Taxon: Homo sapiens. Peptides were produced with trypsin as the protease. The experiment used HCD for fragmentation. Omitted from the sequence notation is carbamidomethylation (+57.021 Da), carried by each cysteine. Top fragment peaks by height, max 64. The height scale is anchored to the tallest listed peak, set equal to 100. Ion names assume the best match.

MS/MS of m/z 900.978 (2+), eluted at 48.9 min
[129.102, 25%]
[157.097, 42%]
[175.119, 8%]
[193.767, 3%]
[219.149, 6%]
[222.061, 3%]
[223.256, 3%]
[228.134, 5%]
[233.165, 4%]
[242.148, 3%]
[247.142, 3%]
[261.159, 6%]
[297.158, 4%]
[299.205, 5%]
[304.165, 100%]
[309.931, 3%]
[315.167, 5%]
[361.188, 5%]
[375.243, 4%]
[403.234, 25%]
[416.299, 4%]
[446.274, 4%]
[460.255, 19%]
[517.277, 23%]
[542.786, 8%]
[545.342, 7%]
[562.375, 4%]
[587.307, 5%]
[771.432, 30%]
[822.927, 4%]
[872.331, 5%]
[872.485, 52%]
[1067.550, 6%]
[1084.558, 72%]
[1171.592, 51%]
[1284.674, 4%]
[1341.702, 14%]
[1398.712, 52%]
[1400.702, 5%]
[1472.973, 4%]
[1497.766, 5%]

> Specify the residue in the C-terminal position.
The residue is arginine (R).

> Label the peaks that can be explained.
175.119 y1 +R | 416.299 y3 +KI | 545.342 y4 +E | 771.432 y6 +PE | 872.485 y7 +T | 1084.558 y9 +PD | 542.786 y9^2+ | 1171.592 y10 +S | 1284.674 y11 +L | 1341.702 y12 +G | 1398.712 y13 +G | 1497.766 y14 +V | 822.927 y15^2+ +F | 157.097 b1 +(+43.01)-I | 304.165 b2 +F | 403.234 b3 +V | 460.255 b4 +G | 517.277 b5 +G | 1067.550 y9-17 | 129.102 a1 | 375.243 a3 | 219.149 int FV-28 | 228.134 int GGL | 247.142 int FV | 315.167 int GGLS | 361.188 int FVGG

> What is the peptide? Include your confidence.
(+43.01)-IFVGGLSPDTPEEKIR
Chance of being right: 99%

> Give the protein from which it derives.
Heterogeneous nuclear ribonucleoprotein D0 (HNRNPD, Q14103), residues 184 to 199.